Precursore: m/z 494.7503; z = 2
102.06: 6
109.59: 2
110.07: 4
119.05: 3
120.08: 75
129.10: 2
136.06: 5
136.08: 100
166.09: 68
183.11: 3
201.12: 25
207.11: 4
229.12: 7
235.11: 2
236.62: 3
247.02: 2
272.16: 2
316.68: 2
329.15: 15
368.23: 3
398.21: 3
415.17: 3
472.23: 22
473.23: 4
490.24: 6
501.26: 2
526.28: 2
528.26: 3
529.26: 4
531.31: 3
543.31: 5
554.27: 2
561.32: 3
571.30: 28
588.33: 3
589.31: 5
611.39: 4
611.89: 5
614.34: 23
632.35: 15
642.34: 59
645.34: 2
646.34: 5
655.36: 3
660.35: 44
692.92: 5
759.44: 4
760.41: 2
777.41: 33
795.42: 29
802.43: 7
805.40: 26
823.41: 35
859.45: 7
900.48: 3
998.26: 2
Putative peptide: EGFRVAYF
Confidence: 99%
Other candidates: none found
Modifications: none | Elemental formula: C48H65N11O12 | Error: +4.7 ppm | Share of listed intensity explained: 75% | Neutral mass: 987.486 Da | Termini: one end was not made by the enzyme | Residues whose order the peaks leave open: none
Ion assignments: 102.06 -> a1, 120.08 -> immonium F, 136.08 -> immonium Y, 166.09 -> y1, 207.11 -> AY-28 internal, 235.11 -> AY internal, 236.62 -> b4-18^2, 329.15 -> y2, 472.23 -> b4-18, 490.24 -> b4, 561.32 -> a5, 571.30 -> b5-18, 589.31 -> b5, 632.35 -> a6, 642.34 -> b6-18, 655.36 -> y5, 660.35 -> b6, 795.42 -> a7, 802.43 -> y6, 805.40 -> b7-18, 823.41 -> b7, 859.45 -> y7

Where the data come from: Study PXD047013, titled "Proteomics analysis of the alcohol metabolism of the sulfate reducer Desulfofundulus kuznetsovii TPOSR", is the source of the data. Sample origin: Desulfofundulus sp. TPOSR. Sample details: strain: TPOSR (DSM 110707); genome: GCF_011393055.1; material: cells; treatment: lactate (20 mM) as electron donor; time: mid-exponential phase. Proteins were cut into peptides with trypsin. The instrument was Orbitrap Exploris 480, and the fragmentation method was HCD.